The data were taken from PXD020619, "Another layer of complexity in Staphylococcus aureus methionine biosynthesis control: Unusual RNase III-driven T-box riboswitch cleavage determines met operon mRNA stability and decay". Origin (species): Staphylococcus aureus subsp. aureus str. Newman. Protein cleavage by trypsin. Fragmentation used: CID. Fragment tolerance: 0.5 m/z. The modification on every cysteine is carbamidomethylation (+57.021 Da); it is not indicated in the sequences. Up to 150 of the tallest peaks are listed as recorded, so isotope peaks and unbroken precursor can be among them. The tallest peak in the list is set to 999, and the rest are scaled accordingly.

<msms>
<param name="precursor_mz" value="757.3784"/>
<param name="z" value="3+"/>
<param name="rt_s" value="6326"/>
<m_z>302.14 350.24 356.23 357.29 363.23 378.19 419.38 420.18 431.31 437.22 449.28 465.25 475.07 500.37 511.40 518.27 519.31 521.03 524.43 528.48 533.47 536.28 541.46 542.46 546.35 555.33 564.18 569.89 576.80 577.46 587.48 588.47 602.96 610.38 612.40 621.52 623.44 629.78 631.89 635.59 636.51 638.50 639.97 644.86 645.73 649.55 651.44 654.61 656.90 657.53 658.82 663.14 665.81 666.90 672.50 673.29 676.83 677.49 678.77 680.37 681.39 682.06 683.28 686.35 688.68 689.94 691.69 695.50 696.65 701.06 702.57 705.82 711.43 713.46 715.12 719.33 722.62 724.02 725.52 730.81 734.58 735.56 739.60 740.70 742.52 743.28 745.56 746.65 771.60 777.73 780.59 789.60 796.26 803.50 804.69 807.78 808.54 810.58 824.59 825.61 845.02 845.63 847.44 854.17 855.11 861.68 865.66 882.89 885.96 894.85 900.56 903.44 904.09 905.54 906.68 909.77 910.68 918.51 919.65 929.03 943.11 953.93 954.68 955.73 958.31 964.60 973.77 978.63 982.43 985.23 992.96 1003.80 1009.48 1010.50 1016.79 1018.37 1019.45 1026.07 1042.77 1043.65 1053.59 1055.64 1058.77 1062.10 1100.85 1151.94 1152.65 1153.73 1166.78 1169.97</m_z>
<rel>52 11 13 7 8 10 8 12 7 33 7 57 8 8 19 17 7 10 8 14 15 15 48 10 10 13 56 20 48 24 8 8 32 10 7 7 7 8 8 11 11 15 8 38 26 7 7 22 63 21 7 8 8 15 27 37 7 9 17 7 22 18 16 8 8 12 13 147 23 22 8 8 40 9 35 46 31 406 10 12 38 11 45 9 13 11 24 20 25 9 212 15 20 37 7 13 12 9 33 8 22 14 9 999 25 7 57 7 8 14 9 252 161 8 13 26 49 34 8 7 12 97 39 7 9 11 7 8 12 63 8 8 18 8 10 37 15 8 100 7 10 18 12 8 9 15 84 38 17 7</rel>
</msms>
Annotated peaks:
541.46: y5
803.50: y7
918.51: y8
1152.65: y10
576.80: y10^2+
644.86: y11^2+
724.02: y13^2+
780.59: y14^2+
854.17: y15^2+
903.44: y16^2+
985.23: y17^2+
1042.77: y18^2+
302.14: b3
465.25: b4
711.43: b6
824.59: b7
734.58: b13^2+
865.66: b15^2+
437.22: a4
695.50: y12^2+ or y18^3+
542.46: y5 iso1
804.69: y7 iso1
825.61: b7 iso1
919.65: y8 iso1
1153.73: y10 iso1
Possible identities:
  DADYVFLGTK(+8)PHDFDALATR(+10) (99%)
PTMs: a heavy SILAC label on K10 and a heavy SILAC label on R20
Formula: C90[13C]12H150N20[15N]6O32
Intensity explained: 58%
Source protein: Pyrroline-5-carboxylate reductase (proC, Q99TZ0)
Residues: 62-81
Observed mass: 2269.113 Da
Residues whose order the peaks leave open: D1-A2, G8-T9, P11-H12, F14-D15, A16-R20